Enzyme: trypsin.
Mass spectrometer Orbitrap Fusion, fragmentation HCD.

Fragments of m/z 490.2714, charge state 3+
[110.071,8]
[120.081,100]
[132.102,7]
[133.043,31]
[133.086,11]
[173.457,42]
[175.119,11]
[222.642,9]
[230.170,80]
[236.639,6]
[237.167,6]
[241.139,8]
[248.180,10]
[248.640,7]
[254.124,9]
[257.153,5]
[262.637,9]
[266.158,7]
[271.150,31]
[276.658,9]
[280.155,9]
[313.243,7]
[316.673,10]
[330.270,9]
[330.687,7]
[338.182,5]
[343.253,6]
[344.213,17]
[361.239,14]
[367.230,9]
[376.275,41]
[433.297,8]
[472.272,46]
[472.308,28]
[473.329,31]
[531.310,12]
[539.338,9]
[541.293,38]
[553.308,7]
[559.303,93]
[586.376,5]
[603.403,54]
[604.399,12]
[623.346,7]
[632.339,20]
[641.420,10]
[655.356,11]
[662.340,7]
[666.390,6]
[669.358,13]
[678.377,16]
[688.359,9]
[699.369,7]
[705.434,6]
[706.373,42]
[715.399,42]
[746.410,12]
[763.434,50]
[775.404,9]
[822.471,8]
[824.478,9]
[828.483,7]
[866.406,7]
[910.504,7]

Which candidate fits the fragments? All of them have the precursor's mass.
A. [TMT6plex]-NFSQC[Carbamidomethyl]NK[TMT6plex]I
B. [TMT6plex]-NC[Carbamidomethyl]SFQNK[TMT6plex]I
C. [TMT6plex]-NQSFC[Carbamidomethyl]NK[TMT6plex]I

[TMT6plex]-NQSFC[Carbamidomethyl]NK[TMT6plex]I, choice C. Looking at matched b and y ions, we get 7 for A, 5 for B and 10 for C.

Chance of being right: 99%
Marked peaks:
120.081: imm(F)
559.303: b3
230.170: intact tag
603.403: y3
763.434: y4
472.272: b2
706.373: b4
541.293: b3-H2O
133.043: imm(C(cam))
472.308: internal-NK[TMT6plex]
632.339: internal-C[Carbamidomethyl]NK[TMT6plex]
344.213: b1
678.377: a4
669.358: b7²⁺
746.410: y4-NH3
531.310: a3
688.359: b4-H2O
866.406: b5
132.102: y1
910.504: y5
586.376: y3-NH3